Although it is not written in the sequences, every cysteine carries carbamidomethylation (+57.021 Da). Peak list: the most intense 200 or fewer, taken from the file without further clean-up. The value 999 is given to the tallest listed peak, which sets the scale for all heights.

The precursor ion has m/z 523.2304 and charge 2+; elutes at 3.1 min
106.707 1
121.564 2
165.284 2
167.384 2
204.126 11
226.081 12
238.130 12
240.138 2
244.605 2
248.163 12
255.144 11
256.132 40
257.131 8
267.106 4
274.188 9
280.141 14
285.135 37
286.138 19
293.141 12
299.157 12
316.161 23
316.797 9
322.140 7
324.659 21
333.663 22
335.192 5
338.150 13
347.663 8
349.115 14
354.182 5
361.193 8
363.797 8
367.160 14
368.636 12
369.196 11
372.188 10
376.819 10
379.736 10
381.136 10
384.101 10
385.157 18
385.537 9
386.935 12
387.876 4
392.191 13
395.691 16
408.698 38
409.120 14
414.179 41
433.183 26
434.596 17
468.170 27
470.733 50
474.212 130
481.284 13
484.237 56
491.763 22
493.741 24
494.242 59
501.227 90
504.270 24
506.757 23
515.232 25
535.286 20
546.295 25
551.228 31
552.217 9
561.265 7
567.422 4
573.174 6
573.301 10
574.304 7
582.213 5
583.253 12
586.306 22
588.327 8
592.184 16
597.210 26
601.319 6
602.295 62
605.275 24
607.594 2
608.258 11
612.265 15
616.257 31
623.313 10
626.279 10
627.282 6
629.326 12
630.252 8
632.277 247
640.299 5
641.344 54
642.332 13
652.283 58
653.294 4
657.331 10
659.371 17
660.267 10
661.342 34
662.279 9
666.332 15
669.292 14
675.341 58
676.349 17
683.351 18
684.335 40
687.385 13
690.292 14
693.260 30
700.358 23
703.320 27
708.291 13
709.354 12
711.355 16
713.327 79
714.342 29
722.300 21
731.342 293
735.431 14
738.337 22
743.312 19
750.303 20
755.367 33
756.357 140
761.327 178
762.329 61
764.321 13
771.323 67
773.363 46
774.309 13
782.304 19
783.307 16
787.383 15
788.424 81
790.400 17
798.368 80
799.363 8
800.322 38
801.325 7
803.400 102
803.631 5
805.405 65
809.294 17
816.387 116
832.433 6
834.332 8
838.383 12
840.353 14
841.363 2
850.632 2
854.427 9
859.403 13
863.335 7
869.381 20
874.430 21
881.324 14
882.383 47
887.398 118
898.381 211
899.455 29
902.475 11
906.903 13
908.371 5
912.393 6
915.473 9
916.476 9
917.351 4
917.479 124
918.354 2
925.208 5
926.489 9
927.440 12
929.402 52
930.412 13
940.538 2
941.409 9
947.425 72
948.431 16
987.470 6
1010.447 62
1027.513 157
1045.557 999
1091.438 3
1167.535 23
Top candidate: FHEHCSTK
Probability correct: 98%
Not ruled out: none
Mods: only the fixed ones
Elemental formula: C44H64N14O14S
Calculated monoisotopic mass: 1044.4447 Da
Intensity explained: 14%
Cleavages seen: 6 of 7
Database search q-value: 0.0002
Taxon: Mus musculus
Neutral mass: 1044.446 Da
Residues whose order the peaks leave open: T7-K8
Assignments: 632.277 y5, 898.381 y7, 761.327 y6, 762.329 y6+i, 414.179 b3, 285.135 b2, 551.228 b4, 693.260 b5-H2O, 743.312 y6-H2O, 881.324 b7-H2O, 248.163 y2, 335.192 y3

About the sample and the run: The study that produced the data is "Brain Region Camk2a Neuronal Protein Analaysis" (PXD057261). The sample comes from Mus musculus. Recorded for this sample: extract: BONCAT-labelled protein enrichment (DBCO beads). Enzymatic digestion was performed using trypsin. Tandem mass spectra were obtained on timsTOF Pro.